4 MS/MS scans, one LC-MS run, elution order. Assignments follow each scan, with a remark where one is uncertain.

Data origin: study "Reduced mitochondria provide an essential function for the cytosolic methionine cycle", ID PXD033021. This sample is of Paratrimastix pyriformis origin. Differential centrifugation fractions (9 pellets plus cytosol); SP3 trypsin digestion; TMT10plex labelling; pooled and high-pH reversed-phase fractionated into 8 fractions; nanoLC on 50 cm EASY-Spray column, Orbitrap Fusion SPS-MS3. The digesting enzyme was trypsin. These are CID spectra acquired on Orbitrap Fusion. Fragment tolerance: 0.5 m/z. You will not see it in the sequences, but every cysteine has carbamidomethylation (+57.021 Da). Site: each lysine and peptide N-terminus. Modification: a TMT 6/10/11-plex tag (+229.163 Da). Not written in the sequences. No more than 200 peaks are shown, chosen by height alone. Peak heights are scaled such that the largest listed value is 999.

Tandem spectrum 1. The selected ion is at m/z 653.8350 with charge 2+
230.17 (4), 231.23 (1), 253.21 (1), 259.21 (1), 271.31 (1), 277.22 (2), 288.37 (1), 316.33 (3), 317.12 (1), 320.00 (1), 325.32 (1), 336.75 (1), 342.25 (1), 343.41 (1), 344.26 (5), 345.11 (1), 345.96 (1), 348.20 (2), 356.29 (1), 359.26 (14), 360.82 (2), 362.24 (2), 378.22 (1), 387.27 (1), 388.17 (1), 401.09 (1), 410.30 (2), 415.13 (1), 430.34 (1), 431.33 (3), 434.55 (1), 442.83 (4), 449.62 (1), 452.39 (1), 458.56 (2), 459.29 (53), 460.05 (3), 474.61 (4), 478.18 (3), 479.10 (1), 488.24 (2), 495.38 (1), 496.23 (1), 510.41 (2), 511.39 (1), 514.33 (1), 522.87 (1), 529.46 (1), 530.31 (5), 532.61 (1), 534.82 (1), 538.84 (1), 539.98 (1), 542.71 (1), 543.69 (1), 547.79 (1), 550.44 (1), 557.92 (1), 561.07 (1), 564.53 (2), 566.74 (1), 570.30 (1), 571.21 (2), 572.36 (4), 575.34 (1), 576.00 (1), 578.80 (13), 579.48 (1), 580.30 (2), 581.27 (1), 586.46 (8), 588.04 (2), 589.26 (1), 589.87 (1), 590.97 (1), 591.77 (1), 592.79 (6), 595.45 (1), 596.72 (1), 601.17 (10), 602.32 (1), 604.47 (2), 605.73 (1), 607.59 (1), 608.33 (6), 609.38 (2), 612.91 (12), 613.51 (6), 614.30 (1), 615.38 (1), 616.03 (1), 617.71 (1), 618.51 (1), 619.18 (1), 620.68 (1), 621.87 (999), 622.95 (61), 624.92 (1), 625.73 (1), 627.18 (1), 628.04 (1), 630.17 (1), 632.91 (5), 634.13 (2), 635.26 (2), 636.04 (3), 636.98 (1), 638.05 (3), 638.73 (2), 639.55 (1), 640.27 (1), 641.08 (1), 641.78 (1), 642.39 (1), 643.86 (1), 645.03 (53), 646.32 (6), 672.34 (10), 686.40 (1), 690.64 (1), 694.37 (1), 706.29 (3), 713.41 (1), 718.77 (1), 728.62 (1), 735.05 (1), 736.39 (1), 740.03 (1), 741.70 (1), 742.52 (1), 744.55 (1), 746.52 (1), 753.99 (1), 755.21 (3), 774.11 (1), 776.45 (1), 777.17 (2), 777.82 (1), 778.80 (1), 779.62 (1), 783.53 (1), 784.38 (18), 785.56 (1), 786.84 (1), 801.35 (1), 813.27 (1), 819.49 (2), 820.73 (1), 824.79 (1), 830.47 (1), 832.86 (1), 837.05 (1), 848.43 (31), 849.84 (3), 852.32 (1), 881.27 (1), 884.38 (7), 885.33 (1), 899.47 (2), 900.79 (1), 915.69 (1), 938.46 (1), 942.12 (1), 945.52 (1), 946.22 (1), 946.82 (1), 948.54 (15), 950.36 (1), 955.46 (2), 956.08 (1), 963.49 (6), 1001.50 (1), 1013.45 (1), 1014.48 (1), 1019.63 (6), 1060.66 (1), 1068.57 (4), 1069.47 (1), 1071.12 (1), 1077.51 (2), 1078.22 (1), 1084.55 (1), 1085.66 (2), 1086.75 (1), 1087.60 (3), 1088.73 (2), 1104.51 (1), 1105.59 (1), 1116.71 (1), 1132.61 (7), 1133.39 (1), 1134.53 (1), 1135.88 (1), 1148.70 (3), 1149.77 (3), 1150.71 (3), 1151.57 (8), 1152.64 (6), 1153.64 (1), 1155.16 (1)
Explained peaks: y8 = 848.43 | b2 +ND = 459.29 | precursor-H2O²⁺ = 645.03
Putative peptide: NDAAAM[Oxidation]EALR - low

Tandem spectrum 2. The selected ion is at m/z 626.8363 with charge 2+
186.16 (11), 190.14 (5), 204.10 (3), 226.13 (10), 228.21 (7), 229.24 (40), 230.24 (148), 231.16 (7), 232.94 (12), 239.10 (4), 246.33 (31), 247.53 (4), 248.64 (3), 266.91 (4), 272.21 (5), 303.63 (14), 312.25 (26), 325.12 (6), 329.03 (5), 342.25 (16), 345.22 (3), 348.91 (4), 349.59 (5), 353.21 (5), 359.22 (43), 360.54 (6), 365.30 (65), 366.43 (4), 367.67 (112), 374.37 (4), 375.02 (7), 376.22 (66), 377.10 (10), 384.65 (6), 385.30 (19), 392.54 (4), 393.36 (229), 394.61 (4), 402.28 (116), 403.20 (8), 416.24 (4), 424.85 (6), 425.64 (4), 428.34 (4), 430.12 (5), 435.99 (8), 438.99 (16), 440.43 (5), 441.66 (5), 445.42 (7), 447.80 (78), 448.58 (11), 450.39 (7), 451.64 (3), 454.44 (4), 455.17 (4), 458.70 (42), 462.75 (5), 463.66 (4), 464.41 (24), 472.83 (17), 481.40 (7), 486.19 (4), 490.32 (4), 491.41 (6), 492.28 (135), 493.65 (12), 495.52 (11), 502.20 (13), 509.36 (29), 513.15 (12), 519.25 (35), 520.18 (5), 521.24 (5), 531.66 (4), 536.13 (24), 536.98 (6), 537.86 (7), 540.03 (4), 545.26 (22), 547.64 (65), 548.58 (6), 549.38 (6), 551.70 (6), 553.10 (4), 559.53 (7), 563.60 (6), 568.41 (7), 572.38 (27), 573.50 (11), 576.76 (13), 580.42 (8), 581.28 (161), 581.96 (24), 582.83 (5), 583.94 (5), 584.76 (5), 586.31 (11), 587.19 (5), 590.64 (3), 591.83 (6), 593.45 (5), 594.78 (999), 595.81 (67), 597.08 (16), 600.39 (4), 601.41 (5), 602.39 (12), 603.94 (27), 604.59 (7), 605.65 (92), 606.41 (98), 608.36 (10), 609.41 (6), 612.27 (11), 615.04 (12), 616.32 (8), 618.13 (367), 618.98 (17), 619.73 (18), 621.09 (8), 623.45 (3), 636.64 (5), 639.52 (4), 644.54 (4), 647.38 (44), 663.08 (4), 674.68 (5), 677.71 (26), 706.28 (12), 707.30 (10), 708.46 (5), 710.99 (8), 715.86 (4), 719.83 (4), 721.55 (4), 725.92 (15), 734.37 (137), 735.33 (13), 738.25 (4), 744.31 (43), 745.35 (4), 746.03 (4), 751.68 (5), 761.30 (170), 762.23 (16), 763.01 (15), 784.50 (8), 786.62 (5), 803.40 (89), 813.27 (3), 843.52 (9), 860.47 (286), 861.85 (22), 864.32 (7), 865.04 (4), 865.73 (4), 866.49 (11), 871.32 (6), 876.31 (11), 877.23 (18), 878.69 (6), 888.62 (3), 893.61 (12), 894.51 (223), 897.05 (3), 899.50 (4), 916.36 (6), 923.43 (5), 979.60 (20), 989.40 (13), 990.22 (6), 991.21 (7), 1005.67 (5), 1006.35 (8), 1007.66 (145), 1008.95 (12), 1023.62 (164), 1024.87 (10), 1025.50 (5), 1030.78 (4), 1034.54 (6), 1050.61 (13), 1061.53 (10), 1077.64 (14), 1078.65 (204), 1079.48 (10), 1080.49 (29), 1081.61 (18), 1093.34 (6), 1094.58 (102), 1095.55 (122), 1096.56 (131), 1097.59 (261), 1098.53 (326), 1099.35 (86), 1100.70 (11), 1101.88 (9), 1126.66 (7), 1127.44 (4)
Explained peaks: y2 +AR = 246.33 | y3 +I = 359.22 | y4 +C = 519.25 | y5 +Q = 647.38 | y6 +N = 761.30 | y7 +V = 860.47 | b1 +Y = 393.36 | b2 +V = 492.28 | b3 +N = 606.41 | b4 +Q = 734.37 | b5 +C = 894.51 | b6 +I = 1007.66 | b7 +A = 1078.65 | y2-NH3 = 229.24 | y6-NH3 = 744.31 | a1 = 365.30 | a2 = 464.41 | a6 = 979.60 | precursor-H2O²⁺ = 618.13 | y4 13C = 520.18 | b4 13C = 735.33 | y6-NH3 13C = 745.35 | y6 13C = 762.23 | b7 13C = 1079.48
Putative peptide: YVNQCIAR - very high
Elemental formula: C51[13C]4H90N15[15N]O15S | Intensity explained: 34% | Taxon: Paratrimastix pyriformis | Residues the ladder does not order: none

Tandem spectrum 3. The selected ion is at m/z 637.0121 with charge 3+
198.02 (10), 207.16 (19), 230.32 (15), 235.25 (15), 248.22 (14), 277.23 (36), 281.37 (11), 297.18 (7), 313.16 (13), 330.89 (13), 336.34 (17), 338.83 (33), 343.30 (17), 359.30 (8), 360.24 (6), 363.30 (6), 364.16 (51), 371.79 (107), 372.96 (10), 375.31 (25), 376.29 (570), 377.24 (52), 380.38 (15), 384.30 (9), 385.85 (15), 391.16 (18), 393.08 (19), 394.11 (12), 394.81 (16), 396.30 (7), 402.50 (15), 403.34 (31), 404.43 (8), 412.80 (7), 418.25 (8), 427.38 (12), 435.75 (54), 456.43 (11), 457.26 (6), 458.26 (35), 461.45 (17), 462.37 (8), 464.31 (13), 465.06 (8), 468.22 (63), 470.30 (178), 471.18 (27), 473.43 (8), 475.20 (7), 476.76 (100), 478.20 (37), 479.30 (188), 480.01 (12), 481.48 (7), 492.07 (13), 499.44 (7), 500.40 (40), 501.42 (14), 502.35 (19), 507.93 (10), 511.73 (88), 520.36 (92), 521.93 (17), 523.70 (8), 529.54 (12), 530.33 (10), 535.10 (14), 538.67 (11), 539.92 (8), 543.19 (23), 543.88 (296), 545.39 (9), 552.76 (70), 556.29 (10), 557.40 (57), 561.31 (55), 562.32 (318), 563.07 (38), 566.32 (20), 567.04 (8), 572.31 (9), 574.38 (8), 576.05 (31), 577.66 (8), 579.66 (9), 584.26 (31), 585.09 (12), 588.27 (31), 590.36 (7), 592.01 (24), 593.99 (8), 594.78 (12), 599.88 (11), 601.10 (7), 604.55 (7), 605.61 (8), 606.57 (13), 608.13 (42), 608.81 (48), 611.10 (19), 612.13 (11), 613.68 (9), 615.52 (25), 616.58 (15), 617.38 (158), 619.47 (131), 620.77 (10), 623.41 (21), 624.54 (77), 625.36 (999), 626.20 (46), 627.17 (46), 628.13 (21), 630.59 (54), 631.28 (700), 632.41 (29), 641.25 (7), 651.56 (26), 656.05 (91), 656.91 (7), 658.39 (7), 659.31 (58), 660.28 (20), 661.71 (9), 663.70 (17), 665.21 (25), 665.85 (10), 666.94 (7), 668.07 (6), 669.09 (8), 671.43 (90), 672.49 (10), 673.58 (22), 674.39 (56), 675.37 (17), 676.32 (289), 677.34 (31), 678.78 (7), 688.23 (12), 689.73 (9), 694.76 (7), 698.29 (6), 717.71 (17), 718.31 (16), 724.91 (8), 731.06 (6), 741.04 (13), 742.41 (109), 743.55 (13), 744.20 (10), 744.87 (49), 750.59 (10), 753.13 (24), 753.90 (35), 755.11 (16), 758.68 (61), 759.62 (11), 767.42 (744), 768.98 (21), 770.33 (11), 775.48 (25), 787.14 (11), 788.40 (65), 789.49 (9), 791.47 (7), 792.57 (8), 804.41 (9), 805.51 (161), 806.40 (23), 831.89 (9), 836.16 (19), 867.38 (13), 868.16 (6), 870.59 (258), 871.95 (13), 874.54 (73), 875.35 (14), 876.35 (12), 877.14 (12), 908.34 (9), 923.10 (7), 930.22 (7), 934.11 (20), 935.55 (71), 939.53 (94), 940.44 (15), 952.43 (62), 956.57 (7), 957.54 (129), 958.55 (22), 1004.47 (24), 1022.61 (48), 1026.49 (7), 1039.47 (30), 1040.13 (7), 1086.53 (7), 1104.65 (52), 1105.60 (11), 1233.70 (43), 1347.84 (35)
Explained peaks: y1 +K = 376.29 | y2 +W = 562.32 | y3 +N = 676.32 | y4 +E = 805.51 | y5 +F = 952.43 | y5²⁺ = 476.76 | y6 +S = 1039.47 | y6²⁺ = 520.36 | y7²⁺ +Q = 584.26 | b2 +ID = 458.26 | b3 +V = 557.40 | b4 +N = 671.43 | b5 +A = 742.41 | b5²⁺ = 371.79 | b6 +Q = 870.59 | b6²⁺ = 435.75 | b7 +S = 957.54 | b7²⁺ = 479.30 | b8 +F = 1104.65 | b9 +E = 1233.70 | b9²⁺ = 617.38 | b10²⁺ +N = 674.39 | b11²⁺ +W = 767.42 | y4-NH3 = 788.40 | y5-NH3 = 935.55 | b7-H2O = 939.53 | b7-H2O²⁺ = 470.30 | b8-H2O²⁺ = 543.88 | y6-NH3²⁺ or y6-H2O²⁺ = 511.73 | precursor-H2O³⁺ = 631.28 | y1 13C = 377.24 | b4 13C = 672.49 | y3 13C = 677.34 | b5 13C = 743.55 | y4-NH3 13C = 789.49 | y4 13C = 806.40 | b7-H2O 13C = 940.44 | b7 13C = 958.55 | b8 13C = 1105.60
Putative peptide: IDVNAQSFENWK - very high
Elemental formula: C81[13C]8H135N19[15N]2O25 | Intensity explained: 57% | Taxon: Paratrimastix pyriformis | Residues the ladder does not order: I1-D2

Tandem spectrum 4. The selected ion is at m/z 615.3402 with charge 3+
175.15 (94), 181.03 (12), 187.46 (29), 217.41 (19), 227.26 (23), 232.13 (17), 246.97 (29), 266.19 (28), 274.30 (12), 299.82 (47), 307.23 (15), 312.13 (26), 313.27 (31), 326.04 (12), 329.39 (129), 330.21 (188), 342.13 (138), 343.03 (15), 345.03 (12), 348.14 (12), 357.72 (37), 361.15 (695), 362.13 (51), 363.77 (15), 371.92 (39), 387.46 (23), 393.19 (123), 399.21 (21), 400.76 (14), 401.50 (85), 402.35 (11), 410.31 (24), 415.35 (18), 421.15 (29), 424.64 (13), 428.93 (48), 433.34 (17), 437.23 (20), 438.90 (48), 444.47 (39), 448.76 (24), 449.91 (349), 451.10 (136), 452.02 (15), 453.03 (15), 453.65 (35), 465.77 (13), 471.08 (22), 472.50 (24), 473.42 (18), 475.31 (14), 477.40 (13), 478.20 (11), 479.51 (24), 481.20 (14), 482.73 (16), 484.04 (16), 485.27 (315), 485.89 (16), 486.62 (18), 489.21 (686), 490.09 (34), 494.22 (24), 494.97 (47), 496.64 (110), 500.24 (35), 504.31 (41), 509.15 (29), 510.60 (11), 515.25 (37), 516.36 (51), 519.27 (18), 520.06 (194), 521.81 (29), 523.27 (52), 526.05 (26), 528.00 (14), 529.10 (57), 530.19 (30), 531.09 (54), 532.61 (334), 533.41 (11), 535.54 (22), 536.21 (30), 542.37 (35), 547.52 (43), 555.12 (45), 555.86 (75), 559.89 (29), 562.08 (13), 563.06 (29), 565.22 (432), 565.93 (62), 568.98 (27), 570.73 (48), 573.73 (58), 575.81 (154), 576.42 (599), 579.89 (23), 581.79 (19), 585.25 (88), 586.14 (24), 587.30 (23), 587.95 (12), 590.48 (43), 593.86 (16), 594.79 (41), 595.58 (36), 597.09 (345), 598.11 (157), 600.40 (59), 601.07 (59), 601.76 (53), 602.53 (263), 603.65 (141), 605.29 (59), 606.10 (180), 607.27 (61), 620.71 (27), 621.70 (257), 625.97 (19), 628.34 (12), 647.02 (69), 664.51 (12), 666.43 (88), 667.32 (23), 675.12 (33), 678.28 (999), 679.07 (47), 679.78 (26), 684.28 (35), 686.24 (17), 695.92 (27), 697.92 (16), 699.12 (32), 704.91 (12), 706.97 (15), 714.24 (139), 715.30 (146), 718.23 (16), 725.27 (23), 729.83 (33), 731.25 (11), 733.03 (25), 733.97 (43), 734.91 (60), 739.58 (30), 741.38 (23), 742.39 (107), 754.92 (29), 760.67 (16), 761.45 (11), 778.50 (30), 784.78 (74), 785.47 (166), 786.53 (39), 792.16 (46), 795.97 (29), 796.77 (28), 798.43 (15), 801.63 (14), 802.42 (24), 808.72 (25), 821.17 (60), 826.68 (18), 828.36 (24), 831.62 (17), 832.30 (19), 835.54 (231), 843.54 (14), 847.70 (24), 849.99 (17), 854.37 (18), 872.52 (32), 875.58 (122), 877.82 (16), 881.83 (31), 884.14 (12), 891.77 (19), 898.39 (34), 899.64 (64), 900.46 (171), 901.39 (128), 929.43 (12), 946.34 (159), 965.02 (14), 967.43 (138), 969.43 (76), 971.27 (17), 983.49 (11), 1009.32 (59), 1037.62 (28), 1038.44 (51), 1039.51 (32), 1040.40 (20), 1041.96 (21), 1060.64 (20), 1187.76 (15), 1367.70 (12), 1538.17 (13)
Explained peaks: y1 +R = 175.15 | y2 +W = 361.15 | y3 +Q = 489.21 | y4 +L = 602.53 | y5 +L = 715.30 | y6 +C = 875.58 | y7 +A = 946.34 | b6 = 714.24 | b7 +A = 785.47 | b7²⁺ = 393.19 | b8 +L = 898.39 | b8²⁺ = 449.91 | b9 +A = 969.43 | b9²⁺ = 485.27 | b10²⁺ +C = 565.22 | b12²⁺ +LL = 678.28 | b13²⁺ +Q = 742.39 | b14²⁺ +W = 835.54 | a2 = 330.21 | b5 or y4-NH3 = 585.25 | y2 13C = 362.13 | y3 13C = 490.09 | b7 13C = 786.53
Putative peptide: AGAVGEALACLLQWR - very high
Elemental formula: C79[13C]4H135N22[15N]O22S | Intensity explained: 41% | Taxon: Paratrimastix pyriformis | Residues the ladder does not order: A1-E6